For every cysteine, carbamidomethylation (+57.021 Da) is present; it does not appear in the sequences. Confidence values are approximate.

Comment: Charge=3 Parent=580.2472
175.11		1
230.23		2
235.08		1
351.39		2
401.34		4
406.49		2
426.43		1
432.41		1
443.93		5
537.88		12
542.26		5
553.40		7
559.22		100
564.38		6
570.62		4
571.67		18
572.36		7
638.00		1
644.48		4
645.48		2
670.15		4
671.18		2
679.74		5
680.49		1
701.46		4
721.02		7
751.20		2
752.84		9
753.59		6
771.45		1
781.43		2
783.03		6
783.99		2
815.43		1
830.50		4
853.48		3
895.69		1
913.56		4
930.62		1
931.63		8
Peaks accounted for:
401.34: y3 +PER
564.38: y4 +Y
701.46: y5 +H
443.93: y7 2+ +GQ
679.74: y11 2+
752.84: y12 2+ +M(+15.99)
853.48: b7
670.15: b11 2+
783.03: b13 2+ +PE
Peptide: SM(+15.99)M(+15.99)GEREGQHYPER [very high]
Modified residues: oxidation on M2 and oxidation on M3 | Formula: C69H107N23O26S2 | Monoisotopic mass: 1737.7199 Da | Precursor error: -0.1 ppm | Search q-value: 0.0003 | Protein's organism: Homo sapiens | Precursor neutral mass: 1737.720 Da | Order not fixed by the main ion series: S1-M2, G4-E7, G8-Q9, P12-E13

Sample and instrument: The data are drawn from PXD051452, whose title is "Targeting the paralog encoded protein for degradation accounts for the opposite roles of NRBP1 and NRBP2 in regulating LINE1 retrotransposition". The sample under study is from Homo sapiens. Recorded for this sample: strain: MCF-7; material: cells; extract: immunoprecipitate, in-gel trypsin digest. The protease used was trypsin. Low-resolution MS/MS; allow 0.5 m/z on fragment masses.